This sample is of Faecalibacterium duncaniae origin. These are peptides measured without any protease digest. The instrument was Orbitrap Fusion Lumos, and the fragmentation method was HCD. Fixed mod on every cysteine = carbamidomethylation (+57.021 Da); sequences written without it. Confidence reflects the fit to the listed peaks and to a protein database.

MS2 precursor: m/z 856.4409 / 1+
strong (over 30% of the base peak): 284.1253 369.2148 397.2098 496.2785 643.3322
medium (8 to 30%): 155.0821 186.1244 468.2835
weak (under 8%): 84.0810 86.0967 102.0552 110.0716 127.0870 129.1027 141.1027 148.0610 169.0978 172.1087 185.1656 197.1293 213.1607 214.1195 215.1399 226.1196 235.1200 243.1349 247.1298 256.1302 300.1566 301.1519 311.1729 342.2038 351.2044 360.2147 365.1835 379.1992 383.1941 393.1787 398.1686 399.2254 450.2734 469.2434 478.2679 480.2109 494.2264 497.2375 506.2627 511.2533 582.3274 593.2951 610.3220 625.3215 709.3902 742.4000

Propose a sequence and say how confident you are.
1) NVPGEIVE [near certain, 99%]

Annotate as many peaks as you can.
148.0610: y1, 247.1298: y2, 360.2147: y3, 643.3322: y6, 742.4000: y7, 214.1195: b2, 311.1729: b3, 497.2375: b5, 610.3220: b6, 709.3902: b7, 342.2038: y3-H2O, 625.3215: y6-H2O, 480.2109: b5-NH3, 593.2951: b6-NH3, 186.1244: a2, 469.2434: a5, 582.3274: a6, 284.1253: int. PGE, 300.1566: int. GEI, 383.1941: int. VPGE, 397.2098: int. PGEI, 399.2254: int. GEIV, 496.2785: int. PGEIV, 86.0967: imm L/I, 102.0552: imm E

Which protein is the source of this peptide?
Beta-casein (CSN2, P02666, Bos taurus), residues 22 to 29.

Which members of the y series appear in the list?
y1, y2, y3, y6 and y7.